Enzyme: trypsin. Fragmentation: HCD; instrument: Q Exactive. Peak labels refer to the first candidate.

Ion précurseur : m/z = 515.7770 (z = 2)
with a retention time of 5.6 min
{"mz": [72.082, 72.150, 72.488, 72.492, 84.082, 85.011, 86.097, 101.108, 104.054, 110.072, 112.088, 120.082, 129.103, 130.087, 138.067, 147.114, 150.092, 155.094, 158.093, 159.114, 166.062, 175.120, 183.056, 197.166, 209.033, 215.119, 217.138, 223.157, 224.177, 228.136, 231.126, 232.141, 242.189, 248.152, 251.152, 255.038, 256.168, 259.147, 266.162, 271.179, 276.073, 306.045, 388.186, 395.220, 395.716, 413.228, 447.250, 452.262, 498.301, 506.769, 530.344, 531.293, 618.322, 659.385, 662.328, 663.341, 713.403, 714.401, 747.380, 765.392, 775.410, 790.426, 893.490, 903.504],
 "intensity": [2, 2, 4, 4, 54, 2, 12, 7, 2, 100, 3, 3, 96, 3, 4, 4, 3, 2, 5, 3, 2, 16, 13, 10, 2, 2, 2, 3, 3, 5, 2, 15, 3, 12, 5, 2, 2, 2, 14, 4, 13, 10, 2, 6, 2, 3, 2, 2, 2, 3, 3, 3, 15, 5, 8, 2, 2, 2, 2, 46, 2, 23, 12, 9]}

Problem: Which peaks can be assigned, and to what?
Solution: Imm-H = 110.072 | Imm-K-NH3 = 84.082 | y7 = 765.392 | y1 = 175.120 | y6 = 618.322 | y2 = 232.141 | b2 = 266.162 | b2-H2O = 248.152 | y8 = 893.490 | Imm-K = 101.108 | b3-H2O = 395.220 | y1-NH3 = 158.093 | y5 = 531.293 | Imm-R-NH3 = 112.088 | Imm-F = 120.082 | b3 = 413.228 | prec-H2O^2 = 506.769 | Imm-V = 72.082 | y7-H2O = 747.380 | y8^2 = 447.250

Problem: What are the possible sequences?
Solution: HKFSAVEGR 99%

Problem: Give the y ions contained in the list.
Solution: y1, y2, y5, y6, y7 and y8.

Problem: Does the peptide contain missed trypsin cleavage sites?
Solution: The enzyme failed to cut after K2, giving a count of 1.

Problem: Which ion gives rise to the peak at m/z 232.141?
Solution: It is y2 at m/z 232.141: the last 2 residues (GR), charge 1+.